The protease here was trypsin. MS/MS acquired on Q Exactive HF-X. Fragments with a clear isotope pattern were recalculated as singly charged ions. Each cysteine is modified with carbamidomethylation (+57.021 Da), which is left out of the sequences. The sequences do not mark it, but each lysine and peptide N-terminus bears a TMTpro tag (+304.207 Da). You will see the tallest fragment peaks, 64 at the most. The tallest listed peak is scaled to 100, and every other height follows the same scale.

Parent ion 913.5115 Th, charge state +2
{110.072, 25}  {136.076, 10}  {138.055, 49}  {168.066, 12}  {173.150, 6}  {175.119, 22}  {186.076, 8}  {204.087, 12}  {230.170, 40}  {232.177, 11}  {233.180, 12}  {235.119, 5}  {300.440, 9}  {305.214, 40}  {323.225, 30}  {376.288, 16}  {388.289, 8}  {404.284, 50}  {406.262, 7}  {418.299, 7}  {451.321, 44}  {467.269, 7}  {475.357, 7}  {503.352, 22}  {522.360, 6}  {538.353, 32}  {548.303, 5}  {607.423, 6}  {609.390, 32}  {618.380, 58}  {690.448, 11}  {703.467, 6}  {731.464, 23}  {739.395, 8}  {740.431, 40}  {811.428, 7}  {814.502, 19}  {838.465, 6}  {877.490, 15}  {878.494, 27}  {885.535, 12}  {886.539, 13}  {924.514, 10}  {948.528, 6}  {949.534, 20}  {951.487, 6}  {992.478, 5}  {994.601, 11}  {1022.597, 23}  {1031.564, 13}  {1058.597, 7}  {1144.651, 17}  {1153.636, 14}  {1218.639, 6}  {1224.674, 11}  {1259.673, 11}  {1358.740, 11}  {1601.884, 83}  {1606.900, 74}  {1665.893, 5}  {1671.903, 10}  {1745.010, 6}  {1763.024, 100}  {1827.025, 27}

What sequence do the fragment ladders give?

The precursor sits at m/z 913.5115 with charge 2+, so the neutral mass is 1825.008 Da.

We read the y series from the C-terminus, starting from water plus a proton (19.018):
y1 451.321: +432.303 = K(+304.21)
y2 538.353: +87.032 = S
y3 609.390: +71.037 = A
y4 740.431: +131.041 = M
y5 877.490: +137.059 = H
y6 948.528: +71.038 = A
From: last y ion; to: whole peptide (MH+); difference: 877.49 = a gap that this step does not resolve

b ions in order from the N-terminus, measured from a proton (1.007):
b1 404.284: +403.277 = V with the terminal +304.21
b2 503.352: +99.068 = V
b3 618.380: +115.028 = D
b4 731.464: +113.084 = L/I
b5 878.494: +147.030 = M(+15.99)
b6 949.534: +71.040 = A

Answer: the peptide is VVDLM[Oxidation]AHMASK, with calculated mass 1825.009 Da. The masses do not tell L from I, so that choice is not read from the ladders.

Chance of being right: 99%
Peak labels: 110.07 is imm. H, 305.21 is cleaved tag, 376.29 is a1, 404.28 is b1, 451.32 is y1, 475.36 is a2, 503.35 is b2, 538.35 is y2, 609.39 is y3, 618.38 is b3, 703.47 is a4, 731.46 is b4, 740.43 is y4, 814.50 is b5-CH4SO, 877.49 is y5, 878.49 is b5, 885.54 is b6-CH4SO, 886.54 is b6-CH4SO isotope, 948.53 is y6, 949.53 is b6, 1022.60 is b7-CH4SO, 1031.56 is y7-CH4SO, 1144.65 is y8-CH4SO, 1153.64 is b8-CH4SO, 1224.67 is b9-CH4SO, 1259.67 is y9-CH4SO, 1358.74 is y10-CH4SO